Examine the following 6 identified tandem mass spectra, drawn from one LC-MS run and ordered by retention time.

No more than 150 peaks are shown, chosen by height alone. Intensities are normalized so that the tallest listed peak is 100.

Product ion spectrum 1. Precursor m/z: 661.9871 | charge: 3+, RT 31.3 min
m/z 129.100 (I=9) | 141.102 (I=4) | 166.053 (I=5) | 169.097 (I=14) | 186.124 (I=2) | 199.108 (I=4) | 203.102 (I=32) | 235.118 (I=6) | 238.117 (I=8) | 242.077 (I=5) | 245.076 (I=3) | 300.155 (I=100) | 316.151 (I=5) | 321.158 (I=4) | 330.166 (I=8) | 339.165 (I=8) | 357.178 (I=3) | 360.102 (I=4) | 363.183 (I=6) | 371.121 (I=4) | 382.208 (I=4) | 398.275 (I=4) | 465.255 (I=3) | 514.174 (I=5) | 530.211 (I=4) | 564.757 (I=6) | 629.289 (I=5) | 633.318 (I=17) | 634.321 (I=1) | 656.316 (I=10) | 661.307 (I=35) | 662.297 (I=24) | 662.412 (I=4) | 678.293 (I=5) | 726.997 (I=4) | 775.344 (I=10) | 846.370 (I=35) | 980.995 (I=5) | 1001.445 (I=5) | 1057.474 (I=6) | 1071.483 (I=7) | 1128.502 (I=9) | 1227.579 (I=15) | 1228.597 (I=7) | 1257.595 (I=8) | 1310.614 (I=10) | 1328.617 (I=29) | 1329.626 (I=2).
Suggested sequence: APPHQEGEPGAGVTPASTPPS (fairly high)
Annotated peaks: 141.102 = a2; 169.097 = b2; 199.108 = internal-TP; 203.102 = y2; 235.118 = internal-PH; 300.155 = y3; 357.178 = internal-TPAS; 382.208 = internal-PGAGV; 564.757 = b12++; 656.316 = y7; 846.370 = b8; 1071.483 = b11; 1128.502 = b12; 1227.579 = b13; 1310.614 = b14-H2O; 1328.617 = b14; 1329.626 = b14 isotope

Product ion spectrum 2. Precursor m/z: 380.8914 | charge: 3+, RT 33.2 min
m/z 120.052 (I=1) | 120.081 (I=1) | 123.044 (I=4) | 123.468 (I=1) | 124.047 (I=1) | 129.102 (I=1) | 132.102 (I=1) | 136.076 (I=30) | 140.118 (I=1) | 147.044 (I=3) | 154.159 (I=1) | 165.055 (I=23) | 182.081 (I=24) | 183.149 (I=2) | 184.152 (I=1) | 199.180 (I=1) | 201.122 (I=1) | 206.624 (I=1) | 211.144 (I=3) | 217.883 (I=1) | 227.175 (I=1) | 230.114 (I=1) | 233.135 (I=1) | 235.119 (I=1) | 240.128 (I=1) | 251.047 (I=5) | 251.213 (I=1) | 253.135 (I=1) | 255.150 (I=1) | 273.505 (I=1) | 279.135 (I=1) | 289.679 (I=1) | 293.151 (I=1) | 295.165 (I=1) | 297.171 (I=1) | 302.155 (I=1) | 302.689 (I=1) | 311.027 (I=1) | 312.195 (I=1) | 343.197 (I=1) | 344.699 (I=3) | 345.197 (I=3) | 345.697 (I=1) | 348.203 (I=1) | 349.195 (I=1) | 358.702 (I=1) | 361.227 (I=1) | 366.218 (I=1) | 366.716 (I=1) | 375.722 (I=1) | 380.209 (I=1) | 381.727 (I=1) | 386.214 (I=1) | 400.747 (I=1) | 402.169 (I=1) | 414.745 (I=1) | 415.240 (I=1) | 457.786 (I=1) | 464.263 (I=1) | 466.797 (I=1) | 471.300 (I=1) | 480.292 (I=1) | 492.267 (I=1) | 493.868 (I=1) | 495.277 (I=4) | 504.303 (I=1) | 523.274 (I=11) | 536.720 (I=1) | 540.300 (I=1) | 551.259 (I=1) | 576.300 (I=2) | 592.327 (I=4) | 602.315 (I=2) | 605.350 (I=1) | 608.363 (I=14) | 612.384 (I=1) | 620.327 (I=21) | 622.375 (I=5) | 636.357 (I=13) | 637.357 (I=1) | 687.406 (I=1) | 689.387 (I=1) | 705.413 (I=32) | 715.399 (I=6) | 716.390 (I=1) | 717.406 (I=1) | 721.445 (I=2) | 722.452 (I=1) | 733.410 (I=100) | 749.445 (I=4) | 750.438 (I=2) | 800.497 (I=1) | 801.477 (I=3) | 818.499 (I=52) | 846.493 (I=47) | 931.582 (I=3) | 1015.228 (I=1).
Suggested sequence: LPHRTQILY (high)
Annotated peaks: 136.076 = Imm-Y; 182.081 = y1; 183.149 = a2; 184.152 = a2 isotope; 199.180 = internal-IL-CO; 211.144 = b2; 227.175 = internal-IL; 230.114 = internal-TQ; 235.119 = internal-PH; 295.165 = y2; 343.197 = internal-TQI; 348.203 = b3; 386.214 = internal-RTQ; 414.745 = b7-H2O++; 415.240 = b7-NH3++; 480.292 = b8++; 492.267 = internal-PHRT; 504.303 = b4; 523.274 = internal-HRTQ; 605.350 = b5; 620.327 = y5-NH3; 705.413 = a6; 715.399 = b6-H2O; 716.390 = b6-NH3; 733.410 = b6; 818.499 = a7; 846.493 = b7

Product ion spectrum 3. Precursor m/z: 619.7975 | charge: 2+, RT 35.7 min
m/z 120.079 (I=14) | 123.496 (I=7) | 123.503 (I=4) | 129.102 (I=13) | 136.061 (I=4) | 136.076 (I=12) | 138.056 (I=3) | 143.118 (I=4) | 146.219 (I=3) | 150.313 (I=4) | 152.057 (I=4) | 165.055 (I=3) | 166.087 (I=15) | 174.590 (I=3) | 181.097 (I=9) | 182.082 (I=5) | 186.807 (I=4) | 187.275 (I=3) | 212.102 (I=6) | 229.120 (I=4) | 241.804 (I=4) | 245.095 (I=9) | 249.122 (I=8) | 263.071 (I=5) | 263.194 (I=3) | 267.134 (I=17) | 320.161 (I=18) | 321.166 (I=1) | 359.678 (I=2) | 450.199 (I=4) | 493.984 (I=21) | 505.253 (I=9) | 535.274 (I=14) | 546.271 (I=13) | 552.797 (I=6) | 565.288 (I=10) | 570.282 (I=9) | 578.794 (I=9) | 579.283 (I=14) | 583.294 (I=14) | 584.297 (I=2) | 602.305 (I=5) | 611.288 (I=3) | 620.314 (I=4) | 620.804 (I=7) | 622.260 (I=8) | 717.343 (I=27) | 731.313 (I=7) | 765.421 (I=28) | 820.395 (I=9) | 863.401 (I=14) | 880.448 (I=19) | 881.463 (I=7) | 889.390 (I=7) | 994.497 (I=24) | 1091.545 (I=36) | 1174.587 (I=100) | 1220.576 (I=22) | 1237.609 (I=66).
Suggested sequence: M(+15.99)PNDTRLQTF (high)
Annotated peaks: 120.079 = Imm-F; 166.087 = y1; 181.097 = b2-CH4SO; 245.095 = b2; 249.122 = y2-H2O; 267.134 = y2; 546.271 = y9++; 611.288 = precursor-NH3++; 731.313 = b6; 765.421 = y6; 880.448 = y7; 994.497 = y8; 1091.545 = y9

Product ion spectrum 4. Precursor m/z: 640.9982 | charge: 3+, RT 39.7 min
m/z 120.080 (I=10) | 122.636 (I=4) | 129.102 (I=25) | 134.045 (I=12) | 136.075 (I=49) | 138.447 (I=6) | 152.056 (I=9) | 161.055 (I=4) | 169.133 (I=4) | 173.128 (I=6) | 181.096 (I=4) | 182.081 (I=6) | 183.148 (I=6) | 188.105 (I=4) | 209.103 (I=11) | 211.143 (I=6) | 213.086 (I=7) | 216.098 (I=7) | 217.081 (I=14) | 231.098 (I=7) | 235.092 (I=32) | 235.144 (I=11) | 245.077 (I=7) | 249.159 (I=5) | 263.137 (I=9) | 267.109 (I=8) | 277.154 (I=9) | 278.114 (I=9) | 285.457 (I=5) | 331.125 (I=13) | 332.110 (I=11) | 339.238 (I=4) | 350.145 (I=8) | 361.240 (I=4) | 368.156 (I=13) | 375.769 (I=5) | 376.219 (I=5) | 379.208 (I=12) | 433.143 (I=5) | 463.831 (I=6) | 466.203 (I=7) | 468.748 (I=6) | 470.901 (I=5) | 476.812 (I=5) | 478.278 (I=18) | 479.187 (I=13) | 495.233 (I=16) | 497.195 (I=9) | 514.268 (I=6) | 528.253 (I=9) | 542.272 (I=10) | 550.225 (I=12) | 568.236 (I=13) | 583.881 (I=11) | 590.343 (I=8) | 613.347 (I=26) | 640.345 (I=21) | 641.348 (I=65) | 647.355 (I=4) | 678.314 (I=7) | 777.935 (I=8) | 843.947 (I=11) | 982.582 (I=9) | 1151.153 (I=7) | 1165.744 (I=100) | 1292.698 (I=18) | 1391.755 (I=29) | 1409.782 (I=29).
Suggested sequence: ETHEAKPLKLYVYNTD (fairly high)
Annotated peaks: 134.045 = y1; 136.075 = Imm-Y; 183.148 = internal-PL-CO; 188.105 = internal-NT-CO; 211.143 = internal-PL; 213.086 = b2-H2O; 216.098 = internal-NT; 217.081 = y2-H2O; 231.098 = b2; 235.092 = y2; 235.144 = internal-YV-CO; 249.159 = internal-LY-CO; 263.137 = internal-YV; 267.109 = internal-HE; 277.154 = internal-LY; 278.114 = internal-YN; 331.125 = y3-H2O; 332.110 = y3-NH3; 339.238 = internal-KPL; 350.145 = b3-H2O; 368.156 = b3; 479.187 = b4-H2O; 497.195 = b4; 550.225 = b5-H2O; 568.236 = b5; 678.314 = b6-H2O; 843.947 = b14++; 1292.698 = b11-H2O; 1409.782 = b12

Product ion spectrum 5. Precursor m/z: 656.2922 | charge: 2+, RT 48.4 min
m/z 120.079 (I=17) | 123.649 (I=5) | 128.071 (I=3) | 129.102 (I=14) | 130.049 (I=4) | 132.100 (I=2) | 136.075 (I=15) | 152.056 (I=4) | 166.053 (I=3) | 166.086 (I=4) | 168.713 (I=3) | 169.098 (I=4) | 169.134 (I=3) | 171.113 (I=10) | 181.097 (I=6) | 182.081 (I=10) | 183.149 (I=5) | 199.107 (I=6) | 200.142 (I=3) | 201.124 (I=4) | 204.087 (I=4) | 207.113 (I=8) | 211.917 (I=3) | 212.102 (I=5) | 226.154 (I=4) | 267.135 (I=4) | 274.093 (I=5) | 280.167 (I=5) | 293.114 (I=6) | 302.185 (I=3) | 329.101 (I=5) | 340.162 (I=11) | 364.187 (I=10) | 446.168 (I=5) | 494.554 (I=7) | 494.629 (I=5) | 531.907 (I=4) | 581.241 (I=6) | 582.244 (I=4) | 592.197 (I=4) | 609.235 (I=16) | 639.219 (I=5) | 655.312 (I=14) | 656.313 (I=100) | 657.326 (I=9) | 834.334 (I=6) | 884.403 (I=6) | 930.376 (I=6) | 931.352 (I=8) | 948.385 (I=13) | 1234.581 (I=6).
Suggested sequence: SPNM(+15.99)YPGANPTF (high)
Annotated peaks: 120.079 = Imm-F; 136.075 = Imm-Y; 166.086 = y1; 267.135 = y2; 340.162 = internal-PGAN; 364.187 = y3; 446.168 = b4; 581.241 = a5; 582.244 = a5 isotope; 592.197 = b5-NH3; 609.235 = b5; 834.334 = b8; 930.376 = b9-H2O; 931.352 = b9-NH3; 948.385 = b9

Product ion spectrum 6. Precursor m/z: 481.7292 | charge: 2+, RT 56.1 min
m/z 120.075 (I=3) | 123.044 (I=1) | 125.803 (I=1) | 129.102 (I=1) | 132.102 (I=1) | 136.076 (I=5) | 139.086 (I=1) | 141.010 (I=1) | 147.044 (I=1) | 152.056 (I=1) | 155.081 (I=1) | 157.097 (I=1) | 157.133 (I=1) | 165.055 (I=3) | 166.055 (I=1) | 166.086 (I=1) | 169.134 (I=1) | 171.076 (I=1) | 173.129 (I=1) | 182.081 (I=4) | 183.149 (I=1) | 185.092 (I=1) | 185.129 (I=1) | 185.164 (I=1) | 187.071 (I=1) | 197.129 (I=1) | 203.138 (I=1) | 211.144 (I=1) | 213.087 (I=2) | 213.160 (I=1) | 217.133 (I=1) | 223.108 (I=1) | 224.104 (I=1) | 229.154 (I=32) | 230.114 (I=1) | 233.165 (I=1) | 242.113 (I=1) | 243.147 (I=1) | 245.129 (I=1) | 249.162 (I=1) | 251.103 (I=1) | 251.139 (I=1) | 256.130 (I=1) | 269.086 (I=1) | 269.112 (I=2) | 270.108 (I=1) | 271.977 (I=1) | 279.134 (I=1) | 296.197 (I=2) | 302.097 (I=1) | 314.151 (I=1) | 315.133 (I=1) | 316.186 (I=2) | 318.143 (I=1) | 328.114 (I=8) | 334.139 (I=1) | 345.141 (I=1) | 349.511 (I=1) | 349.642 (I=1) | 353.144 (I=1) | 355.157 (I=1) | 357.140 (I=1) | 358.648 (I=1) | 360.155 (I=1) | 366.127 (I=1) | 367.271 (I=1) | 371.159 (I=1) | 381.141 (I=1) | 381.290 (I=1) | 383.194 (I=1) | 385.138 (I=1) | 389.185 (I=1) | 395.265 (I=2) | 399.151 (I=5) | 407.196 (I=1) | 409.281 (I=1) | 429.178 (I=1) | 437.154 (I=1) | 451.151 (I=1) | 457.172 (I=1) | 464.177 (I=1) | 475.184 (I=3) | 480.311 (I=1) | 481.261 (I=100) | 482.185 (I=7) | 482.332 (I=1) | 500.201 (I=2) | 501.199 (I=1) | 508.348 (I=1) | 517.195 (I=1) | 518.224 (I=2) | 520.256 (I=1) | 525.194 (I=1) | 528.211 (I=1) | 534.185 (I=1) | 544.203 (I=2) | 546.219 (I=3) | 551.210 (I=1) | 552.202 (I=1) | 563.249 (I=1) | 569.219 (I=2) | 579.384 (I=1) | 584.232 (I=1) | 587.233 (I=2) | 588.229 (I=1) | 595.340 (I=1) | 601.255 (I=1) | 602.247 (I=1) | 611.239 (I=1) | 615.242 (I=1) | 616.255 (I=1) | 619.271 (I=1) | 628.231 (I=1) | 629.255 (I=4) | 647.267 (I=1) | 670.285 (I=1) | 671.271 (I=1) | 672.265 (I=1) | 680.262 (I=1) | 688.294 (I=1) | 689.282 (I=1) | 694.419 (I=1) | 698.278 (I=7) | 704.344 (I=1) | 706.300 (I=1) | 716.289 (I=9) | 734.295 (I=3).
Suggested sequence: FPDDATSPL (high)
Annotated peaks: 132.102 = y1; 211.144 = y2-H2O; 217.133 = a2; 229.154 = y2; 245.129 = b2; 302.097 = internal-DDA; 316.186 = y3; 328.114 = internal-PDD; 360.155 = b3; 399.151 = internal-PDDA; 457.172 = b4-H2O; 475.184 = b4; 500.201 = internal-PDDAT; 518.224 = a5; 528.211 = b5-H2O; 546.219 = b5; 587.233 = internal-PDDATS; 619.271 = a6; 629.255 = b6-H2O; 647.267 = b6; 706.300 = a7; 716.289 = b7-H2O; 734.295 = b7

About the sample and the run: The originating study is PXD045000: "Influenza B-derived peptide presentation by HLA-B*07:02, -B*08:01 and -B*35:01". The material is from Homo sapiens. Conditions of this sample: strain: C1R.B*35:01; material: B-lymphoblastoid cells; genotype: transfected with HLA-B*35:01; treatment: uninfected; extract: HLA class I peptides immunopurified with W6/32 antibody; fraction: pool 7. The samples were not digested with a protease. Data acquired on Q Exactive.